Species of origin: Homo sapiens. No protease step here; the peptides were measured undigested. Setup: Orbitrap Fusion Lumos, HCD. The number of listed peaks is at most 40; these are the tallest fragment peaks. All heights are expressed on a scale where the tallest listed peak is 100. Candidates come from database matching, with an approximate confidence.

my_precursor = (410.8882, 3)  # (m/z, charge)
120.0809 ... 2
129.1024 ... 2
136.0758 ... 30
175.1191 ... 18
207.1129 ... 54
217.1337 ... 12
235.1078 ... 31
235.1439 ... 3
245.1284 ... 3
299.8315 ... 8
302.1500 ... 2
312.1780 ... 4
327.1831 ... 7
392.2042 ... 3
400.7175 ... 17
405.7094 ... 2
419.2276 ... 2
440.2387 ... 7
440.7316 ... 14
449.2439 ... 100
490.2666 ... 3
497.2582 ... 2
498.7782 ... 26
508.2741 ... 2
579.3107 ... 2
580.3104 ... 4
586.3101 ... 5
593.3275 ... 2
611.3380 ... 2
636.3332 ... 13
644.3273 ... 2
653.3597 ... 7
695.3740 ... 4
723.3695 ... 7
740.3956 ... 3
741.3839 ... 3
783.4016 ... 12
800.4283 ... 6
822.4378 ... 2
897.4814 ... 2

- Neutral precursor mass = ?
  1229.643 Da, which is the difference m/z − 1.00728 multiplied by 3.

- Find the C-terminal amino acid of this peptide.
  Arginine, symbol R.

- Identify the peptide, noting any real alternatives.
  AYVPFGAGRHR
ID confidence: high
Next best: none in contention

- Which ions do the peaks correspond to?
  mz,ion
120.0809,immonium F
136.0758,immonium Y
175.1191,y1
207.1129,a2
217.1337,internal PF-CO
235.1078,b2
245.1284,internal PF
299.8315,y8+++
302.1500,internal PFG
312.1780,y2
327.1831,y6++
392.2042,y7-NH3++
400.7175,y7++
440.7316,y8-NH3++
449.2439,y8++
490.2666,y9-NH3++
498.7782,y9++
508.2741,y4-NH3
579.3107,y5-NH3
580.3104,y10++
586.3101,internal PFGAGR
636.3332,y6-NH3
653.3597,y6
783.4016,y7-NH3
800.4283,y7
897.4814,y8